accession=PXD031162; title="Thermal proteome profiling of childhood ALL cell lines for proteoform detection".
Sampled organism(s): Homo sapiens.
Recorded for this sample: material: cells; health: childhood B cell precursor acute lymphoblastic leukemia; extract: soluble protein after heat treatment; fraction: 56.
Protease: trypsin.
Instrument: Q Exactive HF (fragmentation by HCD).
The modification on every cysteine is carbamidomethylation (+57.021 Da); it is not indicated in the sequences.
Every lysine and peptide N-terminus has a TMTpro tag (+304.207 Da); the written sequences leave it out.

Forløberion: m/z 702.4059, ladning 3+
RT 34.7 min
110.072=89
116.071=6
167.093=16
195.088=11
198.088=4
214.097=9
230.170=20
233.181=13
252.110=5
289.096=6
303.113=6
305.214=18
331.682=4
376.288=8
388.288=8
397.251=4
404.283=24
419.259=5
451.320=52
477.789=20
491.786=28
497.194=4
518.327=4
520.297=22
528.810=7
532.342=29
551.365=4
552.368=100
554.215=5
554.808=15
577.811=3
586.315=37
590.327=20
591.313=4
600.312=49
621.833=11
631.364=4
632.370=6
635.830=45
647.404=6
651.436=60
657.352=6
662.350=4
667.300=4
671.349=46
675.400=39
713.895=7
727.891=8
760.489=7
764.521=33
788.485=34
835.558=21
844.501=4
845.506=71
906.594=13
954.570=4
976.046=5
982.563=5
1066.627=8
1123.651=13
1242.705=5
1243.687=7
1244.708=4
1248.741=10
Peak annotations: 552.368 (y2); 110.072 (imm(H)); 845.506 (b5); 651.436 (y3); 451.320 (y1); 600.312 (b8++); 671.349 (b10++); 635.830 (b9++); 675.400 (b3); 788.485 (b4); 764.521 (y4); 532.342 (b2); 491.786 (b6++); 404.283 (b1); 520.297 (b7++); 835.558 (y5); 305.214 (tag ion); 167.093 (internal GH-CO); 906.594 (y6); 1123.651 (y8); 195.088 (internal GH); 727.891 (b11++); 376.288 (a1); 1066.627 (y7); 760.489 (a4); 1243.687 (y9-NH3); 647.404 (a3); 303.113 (internal CAA); 289.096 (internal GCA); 252.110 (internal GHG); 1242.705 (y9-H2O); 982.563 (b6); 662.350 (b10-H2O++); 591.313 (b8-H2O++); 954.570 (a6)
Candidates: {"VQE(me)LGHGCAALVTK": 0.90}
Mods: methylation on E3; Formula: C80[13C]14H159N21[15N]4O26S; Calculated mass: 2104.1960 Da; Explained intensity: 78%; Cleavages seen: 13 of 13; Precursor neutral mass: 2104.196 Da; Residues the ladder does not order: none